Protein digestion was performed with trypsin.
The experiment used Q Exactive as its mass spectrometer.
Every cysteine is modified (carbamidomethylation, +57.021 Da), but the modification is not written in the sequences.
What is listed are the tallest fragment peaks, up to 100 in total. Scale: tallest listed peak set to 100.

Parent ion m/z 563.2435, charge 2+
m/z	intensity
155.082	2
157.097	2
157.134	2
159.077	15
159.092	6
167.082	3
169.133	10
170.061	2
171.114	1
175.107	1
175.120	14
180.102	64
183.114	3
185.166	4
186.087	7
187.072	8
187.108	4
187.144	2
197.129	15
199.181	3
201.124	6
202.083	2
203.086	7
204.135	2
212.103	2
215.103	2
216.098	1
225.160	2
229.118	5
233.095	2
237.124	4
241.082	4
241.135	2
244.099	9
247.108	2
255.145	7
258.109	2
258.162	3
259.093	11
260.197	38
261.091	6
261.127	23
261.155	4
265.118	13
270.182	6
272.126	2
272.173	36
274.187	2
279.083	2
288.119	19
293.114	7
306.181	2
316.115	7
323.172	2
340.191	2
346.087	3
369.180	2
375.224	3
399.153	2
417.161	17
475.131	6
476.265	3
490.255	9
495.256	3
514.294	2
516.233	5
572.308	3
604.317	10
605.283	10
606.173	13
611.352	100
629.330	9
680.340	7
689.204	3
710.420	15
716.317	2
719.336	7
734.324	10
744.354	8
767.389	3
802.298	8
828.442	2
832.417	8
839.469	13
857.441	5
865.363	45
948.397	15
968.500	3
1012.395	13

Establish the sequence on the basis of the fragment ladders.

With m/z 563.2435 and charge 2+, the precursor has a neutral mass of 1124.472 Da.

y series, reading in from the C-terminus, initial value water plus a proton (19.018):
y2 260.197: +241.179 = a gap that fits K + L/I (order open)
y3 375.224: +115.027 = D
y4 490.255: +115.031 = D
y5 605.283: +115.028 = D
y6 734.324: +129.041 = E
y7 865.363: +131.039 = M
y8 1012.395: +147.032 = M(+15.99)
Subtract the last y ion from the whole peptide (MH+): 113.08 = L/I

From these steps alone: LM[Oxidation]MEDDD(241.179 Da). L = Leu or Ile.

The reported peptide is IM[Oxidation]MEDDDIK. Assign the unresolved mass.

IK accounts for the 241.179 gap (calc. 241.179).
Peptide mass: 1124.473 Da (calculated).

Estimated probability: 99%
Fragment assignments: 865.36 -> y7; 260.20 -> y2; 261.13 -> b2; 948.40 -> y8-CH4SO; 197.13 -> b2-CH4SO; 1012.40 -> y8; 605.28 -> y5; 734.32 -> y6; 490.26 -> y4; 802.30 -> b7-CH4SO; 375.22 -> y3; 716.32 -> y6-H2O